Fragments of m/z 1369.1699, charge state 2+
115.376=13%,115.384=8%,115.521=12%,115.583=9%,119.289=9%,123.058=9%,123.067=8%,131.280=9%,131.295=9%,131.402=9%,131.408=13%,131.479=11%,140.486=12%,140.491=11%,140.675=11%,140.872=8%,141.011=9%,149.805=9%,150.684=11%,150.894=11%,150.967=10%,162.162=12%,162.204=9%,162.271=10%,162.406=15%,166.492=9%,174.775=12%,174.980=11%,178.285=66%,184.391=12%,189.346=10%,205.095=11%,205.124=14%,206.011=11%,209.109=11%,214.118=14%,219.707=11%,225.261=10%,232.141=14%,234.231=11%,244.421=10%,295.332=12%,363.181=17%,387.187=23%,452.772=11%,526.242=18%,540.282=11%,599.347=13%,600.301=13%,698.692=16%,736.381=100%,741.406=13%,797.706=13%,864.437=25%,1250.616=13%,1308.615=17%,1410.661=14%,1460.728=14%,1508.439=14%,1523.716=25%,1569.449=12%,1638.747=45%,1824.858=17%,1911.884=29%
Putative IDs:
1. NVTGLDLLSSVDGGTSDEIQPLYMGR - strong
Formula: C116H189N31O43S
Mass error: -0.9 ppm
Bond coverage: 12 of 25
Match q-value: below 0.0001
Species: Homo sapiens
Neutral mass: 2736.325 Da
Fragment annotation:
m/z 232.141: y(2)
m/z 363.181: y(3)
m/z 526.242: y(4)
m/z 736.381: y(6)
m/z 864.437: y(7)
m/z 1308.615: y(11)
m/z 1523.716: y(14)
m/z 1638.747: y(15)
m/z 1824.858: y(17)
m/z 1911.884: y(18)
m/z 214.118: b(2)
m/z 600.301: b(6)
m/z 387.187: TGLD internal

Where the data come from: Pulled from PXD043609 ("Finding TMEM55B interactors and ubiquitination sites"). The sample comes from Homo sapiens. Recorded for this sample: strain: U2OS; material: cells; genotype: overexpression of TMEM55B-GFP; extract: GFP immunoprecipitation, gel bands. Proteins were proteolysed with trypsin. MS instrument: Orbitrap Fusion Lumos | fragmentation: HCD.